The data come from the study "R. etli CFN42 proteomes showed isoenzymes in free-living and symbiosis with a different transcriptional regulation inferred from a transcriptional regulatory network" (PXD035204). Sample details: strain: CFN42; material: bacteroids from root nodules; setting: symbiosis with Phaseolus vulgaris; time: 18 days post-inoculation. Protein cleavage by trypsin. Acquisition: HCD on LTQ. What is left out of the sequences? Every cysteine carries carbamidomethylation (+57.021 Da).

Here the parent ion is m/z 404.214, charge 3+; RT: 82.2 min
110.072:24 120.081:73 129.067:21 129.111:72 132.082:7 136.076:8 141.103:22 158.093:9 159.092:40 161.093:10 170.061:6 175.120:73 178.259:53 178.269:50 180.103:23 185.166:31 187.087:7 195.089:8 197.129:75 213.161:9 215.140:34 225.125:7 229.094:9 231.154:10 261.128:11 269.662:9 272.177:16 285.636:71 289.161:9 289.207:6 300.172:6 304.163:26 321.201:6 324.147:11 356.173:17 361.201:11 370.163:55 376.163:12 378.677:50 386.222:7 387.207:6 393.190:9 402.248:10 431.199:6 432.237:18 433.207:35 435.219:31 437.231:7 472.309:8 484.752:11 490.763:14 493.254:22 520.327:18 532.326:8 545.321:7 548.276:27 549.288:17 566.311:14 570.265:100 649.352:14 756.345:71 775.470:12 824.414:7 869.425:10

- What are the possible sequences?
  EIVLWHEER
How sure: 99%

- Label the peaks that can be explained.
  y1 at 175.120, y2 at 304.163, y3 at 433.207, y4 at 570.265, y4 2+ at 285.636, y5 at 756.345, y5 2+ at 378.677, y6 at 869.425, y6 2+ at 435.219, y7 2+ at 484.752, y8 3+ at 361.201, y1-NH3 at 158.093, y5-NH3 2+ at 370.163, b2-H2O at 225.125, a2 at 215.140, internal IV-CO at 185.166, internal IV at 213.161, internal LW-CO at 272.177, internal LW at 300.172, internal WH at 324.147, internal LWH at 437.231, immonium H at 110.072, immonium W at 159.092